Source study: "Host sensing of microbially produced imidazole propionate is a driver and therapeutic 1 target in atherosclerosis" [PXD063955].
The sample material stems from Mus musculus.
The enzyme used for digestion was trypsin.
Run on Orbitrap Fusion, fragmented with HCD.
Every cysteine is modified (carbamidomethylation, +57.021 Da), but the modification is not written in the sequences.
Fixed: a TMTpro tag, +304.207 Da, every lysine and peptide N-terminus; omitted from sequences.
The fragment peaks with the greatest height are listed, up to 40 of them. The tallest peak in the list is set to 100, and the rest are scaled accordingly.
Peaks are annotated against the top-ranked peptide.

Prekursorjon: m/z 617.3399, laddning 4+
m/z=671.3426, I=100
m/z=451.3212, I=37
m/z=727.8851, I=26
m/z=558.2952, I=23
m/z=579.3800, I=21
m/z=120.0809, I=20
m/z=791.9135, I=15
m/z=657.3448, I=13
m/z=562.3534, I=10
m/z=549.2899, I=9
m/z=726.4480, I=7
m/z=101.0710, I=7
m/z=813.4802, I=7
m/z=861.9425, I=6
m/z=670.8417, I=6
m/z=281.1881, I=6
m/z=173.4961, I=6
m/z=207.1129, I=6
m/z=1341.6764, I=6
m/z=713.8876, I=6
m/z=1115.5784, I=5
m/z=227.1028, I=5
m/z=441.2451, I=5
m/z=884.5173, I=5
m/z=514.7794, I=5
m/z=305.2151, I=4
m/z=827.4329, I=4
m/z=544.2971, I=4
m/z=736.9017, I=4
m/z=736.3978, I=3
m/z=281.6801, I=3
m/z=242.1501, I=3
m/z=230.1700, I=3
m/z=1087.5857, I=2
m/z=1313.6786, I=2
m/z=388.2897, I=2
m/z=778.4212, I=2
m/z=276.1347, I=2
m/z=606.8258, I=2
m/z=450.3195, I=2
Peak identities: y1 +K 451.3212, y2 +Q 579.3800, y3 +F 726.4480, y4 +S 813.4802, y5 +A 884.5173, b5²⁺ 441.2451, b6²⁺ +F 514.7794, b7 +S 1115.5784, b7²⁺ 558.2952, b8²⁺ +P 606.8258, b9 +E 1341.6764, b9²⁺ 671.3426, b10²⁺ +L 727.8851, b11²⁺ +Q 791.9135, b12²⁺ +A 827.4329, y2-NH3 562.3534, y2-NH3²⁺ 281.6801, b7-H2O²⁺ 549.2899, b13-H2O²⁺ 861.9425, a7 1087.5857, a9 1313.6786, PE internal 227.1028, LQ internal 242.1501, FQ internal 276.1347, Imm-Q 101.0710, Imm-F 120.0809, cleaved tag 305.2151
First choice: RFGSEFSPELQASFQK
ID confidence: 99%
Elemental formula: C100[13C]14H174N24[15N]4O32 | Precursor mass error: +4.2 ppm | Explained intensity: 85% | Cleavages seen: 11 of 15 | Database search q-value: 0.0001 | Protein's organism: Bos taurus | Neutral mass: 2465.330 Da | Order not shown by the fragments: R1-E5